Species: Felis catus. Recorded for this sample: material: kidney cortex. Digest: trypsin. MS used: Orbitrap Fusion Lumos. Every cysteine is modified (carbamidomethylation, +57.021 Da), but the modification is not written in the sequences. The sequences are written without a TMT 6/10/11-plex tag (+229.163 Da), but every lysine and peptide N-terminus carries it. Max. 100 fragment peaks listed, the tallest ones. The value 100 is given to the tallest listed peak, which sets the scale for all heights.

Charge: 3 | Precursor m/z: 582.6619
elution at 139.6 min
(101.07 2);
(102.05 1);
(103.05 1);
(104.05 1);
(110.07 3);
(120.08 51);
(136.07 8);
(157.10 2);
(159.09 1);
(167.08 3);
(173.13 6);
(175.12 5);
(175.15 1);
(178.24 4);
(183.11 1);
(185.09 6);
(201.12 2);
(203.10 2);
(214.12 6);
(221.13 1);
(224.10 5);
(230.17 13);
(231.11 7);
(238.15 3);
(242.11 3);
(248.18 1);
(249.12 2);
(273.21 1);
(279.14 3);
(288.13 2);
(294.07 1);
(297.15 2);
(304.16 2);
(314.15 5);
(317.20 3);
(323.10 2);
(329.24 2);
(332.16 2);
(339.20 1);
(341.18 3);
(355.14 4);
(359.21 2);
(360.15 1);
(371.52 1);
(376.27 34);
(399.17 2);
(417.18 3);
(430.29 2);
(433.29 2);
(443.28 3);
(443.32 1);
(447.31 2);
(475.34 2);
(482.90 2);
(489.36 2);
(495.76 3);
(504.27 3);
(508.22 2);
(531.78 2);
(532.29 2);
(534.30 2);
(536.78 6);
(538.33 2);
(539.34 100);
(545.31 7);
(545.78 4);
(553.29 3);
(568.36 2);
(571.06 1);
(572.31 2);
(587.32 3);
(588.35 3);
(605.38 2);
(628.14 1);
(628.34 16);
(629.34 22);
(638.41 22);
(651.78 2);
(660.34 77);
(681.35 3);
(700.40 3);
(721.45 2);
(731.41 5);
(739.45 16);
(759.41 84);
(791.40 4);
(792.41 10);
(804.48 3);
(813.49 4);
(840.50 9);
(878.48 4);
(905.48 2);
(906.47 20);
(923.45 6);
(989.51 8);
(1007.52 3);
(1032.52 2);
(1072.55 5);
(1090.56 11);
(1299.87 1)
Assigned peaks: 376.27: y1 +K, 539.34: y2 +Y, 638.41: y3 +V, 739.45: y4 +T, 840.50: y5 +T, 317.20: b1 +S, 430.29: b2 +L, 545.31: b3 +D, 660.34: b4 +D, 759.41: b5 +V, 906.47: b6 +F, 1007.52: b7 +T, 721.45: y4-H2O, 989.51: b7-H2O, 1090.56: b8-H2O, 731.41: a5, 878.48: a6, 173.13: int(TV-CO), 183.11: int(TV-H2O), 185.09: int(TT-H2O), 201.12: int(TV), 203.10: int(TT), 221.13: int(FT-CO), 231.11: int(FT-H2O), 249.12: int(FT), 120.08: imm(F), 136.07: imm(Y), 230.17: cleaved tag
What it could be:
1. SLDDVFTTVYK (prob. 99%)
Molecular formula: C75[13C]8H130N14[15N]2O24
Calculated monoisotopic mass: 1744.9653 Da
Intensity explained: 70%
Bonds covered: 10 of 10
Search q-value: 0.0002
Neutral mass: 1744.964 Da
Stretches of unproven order: none